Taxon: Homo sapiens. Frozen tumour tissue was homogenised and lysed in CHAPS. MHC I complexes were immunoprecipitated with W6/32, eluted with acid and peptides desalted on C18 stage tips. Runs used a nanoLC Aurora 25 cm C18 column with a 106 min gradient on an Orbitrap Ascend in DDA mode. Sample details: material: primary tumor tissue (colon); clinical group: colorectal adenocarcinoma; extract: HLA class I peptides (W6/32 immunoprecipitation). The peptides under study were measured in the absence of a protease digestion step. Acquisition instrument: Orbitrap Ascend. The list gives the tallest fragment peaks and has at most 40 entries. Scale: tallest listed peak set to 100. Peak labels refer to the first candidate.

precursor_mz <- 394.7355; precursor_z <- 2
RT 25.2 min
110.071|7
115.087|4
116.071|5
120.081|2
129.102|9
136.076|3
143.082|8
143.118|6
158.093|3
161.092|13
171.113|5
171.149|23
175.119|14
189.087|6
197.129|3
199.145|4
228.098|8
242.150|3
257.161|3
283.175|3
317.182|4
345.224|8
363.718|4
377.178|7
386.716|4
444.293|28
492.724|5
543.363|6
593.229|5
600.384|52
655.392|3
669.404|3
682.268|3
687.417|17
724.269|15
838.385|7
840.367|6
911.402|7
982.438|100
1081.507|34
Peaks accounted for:
y1-NH3: 158.093
a2: 161.092
y1: 175.119
b2: 189.087
b3-H2O: 228.098
y2-NH3: 257.161
y3: 345.224
y4: 444.293
y5: 543.363
y6: 600.384
y7-H2O: 669.404
y7: 687.417
Proposed peptides:
#1 TSGVVAVR 0.99
Mods: none; Calculated monoisotopic mass: 787.4552 Da; Error: +1.6 ppm; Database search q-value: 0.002; Taxon: Homo sapiens; Observed mass: 787.456 Da; Residues whose order the peaks leave open: A6-V7